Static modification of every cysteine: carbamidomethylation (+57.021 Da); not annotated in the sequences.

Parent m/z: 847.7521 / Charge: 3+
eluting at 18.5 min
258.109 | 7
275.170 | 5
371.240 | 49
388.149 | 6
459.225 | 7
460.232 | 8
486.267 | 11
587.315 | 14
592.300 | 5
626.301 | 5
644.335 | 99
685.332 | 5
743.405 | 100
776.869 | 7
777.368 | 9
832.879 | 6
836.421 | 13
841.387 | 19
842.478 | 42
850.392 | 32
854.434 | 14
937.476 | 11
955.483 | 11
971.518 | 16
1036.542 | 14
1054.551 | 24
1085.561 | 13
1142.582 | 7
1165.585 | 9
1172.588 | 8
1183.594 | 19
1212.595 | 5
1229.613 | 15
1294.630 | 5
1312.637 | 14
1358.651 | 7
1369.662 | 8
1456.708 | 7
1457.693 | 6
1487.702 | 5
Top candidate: EQTERPITVEEGSNEVVGTDPVR
P(correct): 0.99
Mods: none | Molecular formula: C105H173N31O42 | Monoisotopic mass: 2540.2354 Da | Precursor mass error: -0.4 ppm | Intensity explained: 92% | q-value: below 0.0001 | Measured neutral mass: 2540.234 Da
Peak labels:
m/z 371.240: y3
m/z 486.267: y4
m/z 587.315: y5
m/z 644.335: y6
m/z 743.405: y7
m/z 842.478: y8
m/z 971.518: y9
m/z 1085.561: y10
m/z 1172.588: y11
m/z 1229.613: y12
m/z 1358.651: y13
m/z 1487.702: y14
m/z 1142.582: y21^2
m/z 258.109: b2
m/z 854.434: b7
m/z 955.483: b8
m/z 1054.551: b9
m/z 1183.594: b10
m/z 592.300: b10^2
m/z 1312.637: b11
m/z 1369.662: b12
m/z 685.332: b12^2
m/z 850.392: b15^2
m/z 1212.595: y12-NH3
m/z 836.421: b7-H2O
m/z 937.476: b8-H2O
m/z 1036.542: b9-H2O
m/z 1165.585: b10-H2O
m/z 1294.630: b11-H2O
m/z 776.869: b14-H2O^2
m/z 841.387: b15-H2O^2
m/z 777.368: b14-H2O^2 iso1

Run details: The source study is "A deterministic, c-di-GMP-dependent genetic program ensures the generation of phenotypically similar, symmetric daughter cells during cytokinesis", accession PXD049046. The analysed material came from Myxococcus xanthus. Recorded for this sample: material: cells; treatment: biotin 100 µM and cephalexin 35 µg/ml; time: 4 h; medium: 1% CTT liquid medium; extract: streptavidin enrichment of biotinylated proteins, on-bead tryptic digest. The peptides come from proteins digested with trypsin. MS/MS on Orbitrap Exploris 480, fragmentation by HCD.